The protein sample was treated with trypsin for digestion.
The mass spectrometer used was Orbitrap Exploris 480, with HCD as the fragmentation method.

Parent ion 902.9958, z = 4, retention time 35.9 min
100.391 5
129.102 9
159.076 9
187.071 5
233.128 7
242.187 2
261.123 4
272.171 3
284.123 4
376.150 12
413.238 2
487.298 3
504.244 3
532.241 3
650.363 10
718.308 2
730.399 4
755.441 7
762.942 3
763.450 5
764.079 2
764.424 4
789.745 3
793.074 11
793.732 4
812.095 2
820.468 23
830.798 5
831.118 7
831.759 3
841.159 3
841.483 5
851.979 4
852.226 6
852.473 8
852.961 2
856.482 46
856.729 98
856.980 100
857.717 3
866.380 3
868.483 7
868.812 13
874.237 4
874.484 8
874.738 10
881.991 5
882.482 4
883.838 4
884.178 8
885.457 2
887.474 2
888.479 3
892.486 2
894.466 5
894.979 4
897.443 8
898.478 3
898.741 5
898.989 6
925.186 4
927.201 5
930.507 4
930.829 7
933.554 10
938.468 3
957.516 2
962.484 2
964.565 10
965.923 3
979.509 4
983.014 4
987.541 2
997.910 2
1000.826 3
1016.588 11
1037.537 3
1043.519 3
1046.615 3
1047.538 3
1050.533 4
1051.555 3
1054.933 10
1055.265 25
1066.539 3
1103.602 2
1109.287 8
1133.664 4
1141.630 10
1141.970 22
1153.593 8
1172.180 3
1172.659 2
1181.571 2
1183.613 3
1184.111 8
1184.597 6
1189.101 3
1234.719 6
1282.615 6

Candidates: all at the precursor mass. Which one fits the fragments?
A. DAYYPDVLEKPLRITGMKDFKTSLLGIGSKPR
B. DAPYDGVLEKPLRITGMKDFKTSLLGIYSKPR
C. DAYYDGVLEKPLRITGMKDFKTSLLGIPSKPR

B: DAPYDGVLEKPLRITGMKDFKTSLLGIYSKPR. b and y ion matches: 4 for A, 22 for B and 4 for C.

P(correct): 0.99
Annotation: y30 4+ M+2 = 856.98, y30 4+ M+1 = 856.73, y30 4+ = 856.48, y28 3+ M+1 = 1055.27, y7 = 820.47, y30 3+ M+1 = 1141.97, PYD internal = 376.15, y27 3+ = 1016.59, y8 = 933.55, y28 3+ = 1054.93, y25 3+ = 964.57, y31 4+ M+2 = 874.74, y5 = 650.36, y30 3+ = 1141.63, a2 = 159.08, y29 3+ = 1109.29, y23 3+ M+1 = 884.18, y31 4+ M+1 = 874.48, y15-NH3 2+ = 868.48, y13 2+ = 755.44, y11 = 1234.72, precursor-NH3 4+ M+1 = 898.99, y6 = 763.45, precursor-NH3 4+ = 898.74, b2 = 187.07, b3 = 284.12, y23 3+ = 883.84, y31 4+ = 874.24, y10 = 1133.66, b19 2+ = 1050.53, b25 3+ = 930.51, y22 3+ = 841.16, y2 = 272.17, precursor-H2O 4+ = 898.48, PYDGV internal = 532.24, y4 = 487.30, y9 = 1046.62, b7 = 718.31